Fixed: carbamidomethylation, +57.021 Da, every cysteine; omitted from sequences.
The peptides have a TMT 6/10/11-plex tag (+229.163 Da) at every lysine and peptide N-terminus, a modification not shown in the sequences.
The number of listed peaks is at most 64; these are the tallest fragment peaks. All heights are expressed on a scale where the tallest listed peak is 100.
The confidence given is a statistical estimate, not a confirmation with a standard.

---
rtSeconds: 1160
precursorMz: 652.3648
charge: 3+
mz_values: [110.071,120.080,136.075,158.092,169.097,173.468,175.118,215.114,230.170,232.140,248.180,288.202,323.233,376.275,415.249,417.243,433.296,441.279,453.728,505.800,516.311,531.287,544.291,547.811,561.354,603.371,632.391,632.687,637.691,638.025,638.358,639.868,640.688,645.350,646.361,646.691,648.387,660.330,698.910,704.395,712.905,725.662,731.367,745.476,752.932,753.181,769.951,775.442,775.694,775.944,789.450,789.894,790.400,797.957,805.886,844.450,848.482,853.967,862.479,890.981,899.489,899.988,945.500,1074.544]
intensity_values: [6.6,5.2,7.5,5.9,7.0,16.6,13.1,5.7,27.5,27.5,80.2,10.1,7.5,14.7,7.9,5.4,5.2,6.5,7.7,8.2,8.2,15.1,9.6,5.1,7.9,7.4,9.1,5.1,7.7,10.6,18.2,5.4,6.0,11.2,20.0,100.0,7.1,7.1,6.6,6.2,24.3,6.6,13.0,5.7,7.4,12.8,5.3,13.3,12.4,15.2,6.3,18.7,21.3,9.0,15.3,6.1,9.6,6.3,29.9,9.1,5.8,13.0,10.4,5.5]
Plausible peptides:
- RRPIEETLAEIGEGR	very strong, 99%
Mods: only the fixed ones; Precursor error: -3.7 ppm; Share of listed intensity explained: 46%; Protein: NADH-ubiquinone oxidoreductase-like protein (CTHT_0016630, G0S2B3); Protein positions: 152-166
Annotation: 158.092: y1-NH3 | 175.118: y1 | 215.114: y2-NH3 | 230.170: tag ion | 232.140: y2 | 441.279: b5++ | 505.800: b6++ | 531.287: y5 | 547.811: b7-NH3++ | 639.868: b9-NH3++ | 646.361: precursor-H2O+++ | 646.691: precursor-NH3+++ | 648.387: b9++ | 660.330: y6 | 704.395: b10-NH3++ | 712.905: b10++ | 731.367: y7 | 789.450: b12-NH3++ | 797.957: b12++ | 844.450: y8 | 853.967: b13-NH3++ | 862.479: b13++ | 890.981: b14++ | 945.500: y9 | 1074.544: y10

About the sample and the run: Species of origin: Thermochaetoides thermophila. The sample: strain: CGMCC 3.17990; material: mycelium; medium: CCM medium; time: 3 days growth; temperature: 30, 50 and 55 °C mixed in one TMT set; fraction: 16. The digestion used trypsin. The instrument was Q Exactive Plus, and the fragmentation method was HCD.